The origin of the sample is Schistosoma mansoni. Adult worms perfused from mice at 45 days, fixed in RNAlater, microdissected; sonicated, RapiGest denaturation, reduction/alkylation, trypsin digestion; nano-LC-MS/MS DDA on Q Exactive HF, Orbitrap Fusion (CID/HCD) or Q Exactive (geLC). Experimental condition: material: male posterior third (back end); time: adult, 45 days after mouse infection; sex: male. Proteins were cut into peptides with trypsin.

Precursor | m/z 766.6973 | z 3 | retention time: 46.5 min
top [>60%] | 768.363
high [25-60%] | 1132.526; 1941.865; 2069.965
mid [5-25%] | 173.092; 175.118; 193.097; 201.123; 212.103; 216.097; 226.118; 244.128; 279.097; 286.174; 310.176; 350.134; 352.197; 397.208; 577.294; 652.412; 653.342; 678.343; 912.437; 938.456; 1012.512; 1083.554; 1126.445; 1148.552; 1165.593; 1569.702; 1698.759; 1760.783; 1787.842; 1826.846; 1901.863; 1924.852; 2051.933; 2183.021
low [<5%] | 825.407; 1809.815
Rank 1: DIKDKEC[+57.0215]WERPTTQNSYK (firm, 99%)
Matched intensity: 41% | Cleavages seen: 10 of 17 | Organism: Schistosoma mansoni | Observed mass: 2297.070 Da
Ion assignments: 201.123 = a2, 244.128 = int KD, 310.176 = y2, 397.208 = y3, 938.456 = y8, 1569.702 = y12, 1698.759 = y13, 1787.842 = b14, 1809.815 = y14-NH3, 1826.846 = y14, 1901.863 = b15, 1924.852 = y15-NH3, 1941.865 = y15, 2051.933 = y16-H2O, 2069.965 = y16, 2183.021 = y17